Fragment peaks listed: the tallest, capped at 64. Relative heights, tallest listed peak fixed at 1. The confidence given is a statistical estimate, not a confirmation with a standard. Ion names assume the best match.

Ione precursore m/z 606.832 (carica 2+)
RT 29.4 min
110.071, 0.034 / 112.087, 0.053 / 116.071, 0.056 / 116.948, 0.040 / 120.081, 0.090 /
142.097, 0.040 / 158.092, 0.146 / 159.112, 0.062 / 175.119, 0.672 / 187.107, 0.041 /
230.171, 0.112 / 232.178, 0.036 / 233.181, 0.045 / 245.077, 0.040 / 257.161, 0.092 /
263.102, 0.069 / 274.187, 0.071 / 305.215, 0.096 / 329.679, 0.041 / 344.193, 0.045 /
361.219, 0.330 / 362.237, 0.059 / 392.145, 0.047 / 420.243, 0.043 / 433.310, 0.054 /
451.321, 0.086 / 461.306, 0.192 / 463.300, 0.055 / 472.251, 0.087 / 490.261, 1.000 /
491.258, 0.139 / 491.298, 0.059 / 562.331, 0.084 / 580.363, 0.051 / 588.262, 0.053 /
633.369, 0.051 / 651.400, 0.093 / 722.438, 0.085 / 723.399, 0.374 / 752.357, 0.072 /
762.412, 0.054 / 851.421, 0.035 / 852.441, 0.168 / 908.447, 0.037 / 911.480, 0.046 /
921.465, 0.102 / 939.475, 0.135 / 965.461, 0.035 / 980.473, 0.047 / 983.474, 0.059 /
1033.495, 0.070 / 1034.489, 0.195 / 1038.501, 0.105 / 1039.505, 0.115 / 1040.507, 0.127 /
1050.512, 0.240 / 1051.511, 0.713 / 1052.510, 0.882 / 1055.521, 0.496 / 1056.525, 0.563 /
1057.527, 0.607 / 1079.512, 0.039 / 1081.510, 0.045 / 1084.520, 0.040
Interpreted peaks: y1 +R at 175.119; y2 +V at 274.187; y3 +S at 361.219; y4 +E at 490.261; y6 +FD at 752.357; y7 +V at 851.421; b1 +(+304.21)-G at 362.237; b2 +V at 461.306; b4 +FD at 723.399; b5 +E at 852.441; b6 +S at 939.475; y1-NH3 at 158.092; y2-NH3 at 257.161; y3-NH3 at 344.193; y4-H2O at 472.251; y5-NH3 at 588.262; b6-H2O at 921.465; a2 at 433.310; a6 at 911.480; internal FDE at 392.145; imm R-NH3 at 112.087; imm F at 120.081; tag ion at 305.215
Peptide candidates:
  (+304.21)-GVFDESVR (0.99)
Molecular formula: C47[13C]7H86N12[15N]2O17 | Calculated monoisotopic mass: 1211.6471 Da | Bond coverage: 6 of 7 | Precursor neutral mass: 1211.649 Da | Order not shown by the fragments: F3-D4

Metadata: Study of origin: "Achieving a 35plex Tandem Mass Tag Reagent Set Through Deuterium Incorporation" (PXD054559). Sampled organism(s): Homo sapiens. Protease used: trypsin. Fragmentation was carried out by HCD.